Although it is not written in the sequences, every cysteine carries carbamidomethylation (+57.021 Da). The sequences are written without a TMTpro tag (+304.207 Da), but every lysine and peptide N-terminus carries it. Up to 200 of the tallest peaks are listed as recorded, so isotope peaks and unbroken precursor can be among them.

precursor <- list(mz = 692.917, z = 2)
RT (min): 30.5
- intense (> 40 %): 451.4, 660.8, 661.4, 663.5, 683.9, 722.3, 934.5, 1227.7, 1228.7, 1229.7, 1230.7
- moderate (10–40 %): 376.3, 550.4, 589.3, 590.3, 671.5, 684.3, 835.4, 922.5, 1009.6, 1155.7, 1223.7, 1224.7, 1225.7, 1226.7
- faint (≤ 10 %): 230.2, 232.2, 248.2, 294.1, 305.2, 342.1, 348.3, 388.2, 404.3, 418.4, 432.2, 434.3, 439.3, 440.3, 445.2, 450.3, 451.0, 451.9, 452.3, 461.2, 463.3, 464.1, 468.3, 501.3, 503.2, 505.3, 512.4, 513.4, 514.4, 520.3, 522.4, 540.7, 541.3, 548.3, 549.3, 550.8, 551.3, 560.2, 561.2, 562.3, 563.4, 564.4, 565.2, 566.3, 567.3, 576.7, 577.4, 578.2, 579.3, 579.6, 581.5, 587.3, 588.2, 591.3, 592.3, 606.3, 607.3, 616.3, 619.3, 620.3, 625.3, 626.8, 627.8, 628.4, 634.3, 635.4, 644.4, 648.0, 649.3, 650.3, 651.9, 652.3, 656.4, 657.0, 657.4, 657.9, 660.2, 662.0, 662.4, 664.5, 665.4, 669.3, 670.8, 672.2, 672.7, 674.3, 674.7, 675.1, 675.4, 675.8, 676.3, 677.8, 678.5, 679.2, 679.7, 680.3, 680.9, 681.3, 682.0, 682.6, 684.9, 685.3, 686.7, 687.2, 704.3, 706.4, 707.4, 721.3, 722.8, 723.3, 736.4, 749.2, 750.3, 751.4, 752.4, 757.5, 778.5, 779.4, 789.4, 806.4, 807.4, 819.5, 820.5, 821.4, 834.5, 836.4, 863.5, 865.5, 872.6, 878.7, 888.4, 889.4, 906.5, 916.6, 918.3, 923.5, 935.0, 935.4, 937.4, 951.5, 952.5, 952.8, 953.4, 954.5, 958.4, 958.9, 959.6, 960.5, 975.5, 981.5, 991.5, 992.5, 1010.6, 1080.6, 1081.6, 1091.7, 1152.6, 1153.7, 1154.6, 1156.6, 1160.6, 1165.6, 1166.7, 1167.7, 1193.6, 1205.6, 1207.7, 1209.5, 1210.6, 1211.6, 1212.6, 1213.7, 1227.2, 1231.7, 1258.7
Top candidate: ASGSDIVK (0.99)
Modified residues: only the fixed ones | Molecular formula: C48[13C]14H107N11[15N]4O19 | Calculated mass: 1383.8219 Da | Share of listed intensity explained: 31% | Cleavages seen: 7 of 7 | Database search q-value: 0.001 | From protein: Erythroid differentiation-related factor 1 (EDRF1, Q3B7T1) | Location: 426-433 | Precursor neutral mass: 1383.819 Da | Stretches of unproven order: none
Fragment annotation: 663.5 y3; 451.4 y1; 722.3 b5; 934.5 b7; 683.9 precursor-H2O++; 1009.6 y7; 835.4 b6; 550.4 y2; 376.3 b1; 922.5 y6; 589.3 b4-H2O; 664.5 y3 iso1; 1010.6 y7 iso1; 778.5 y4; 836.4 b6 iso1; 463.3 b2; 865.5 y5; 607.3 b4; 348.3 a1; 923.5 y6 iso1; 779.4 y4 iso1; 520.3 b3; 464.1 b2 iso1

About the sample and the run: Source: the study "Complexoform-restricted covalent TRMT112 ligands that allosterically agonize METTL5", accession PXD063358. Species sampled: Homo sapiens. Sample conditions: strain: Ramos; material: cells; extract: streptavidin enrichment of probe-labelled proteins (protein-directed ABPP); method: TMT multiplex, MS3, Orbitrap; multiplexed conditions: DMSO or competitors FWG-1A, FWG-1B, FWG-2A, FWG-2B (50 µM, 3 h) followed by alkyne probes FWG-3A, FWG-3B, FWG-4A, FWG-4B (10 µM, 1 h); fraction: 06. Proteolytic enzyme: trypsin. Tandem mass spectra were obtained by CID. Low-resolution MS/MS; allow 0.5 m/z on fragment masses.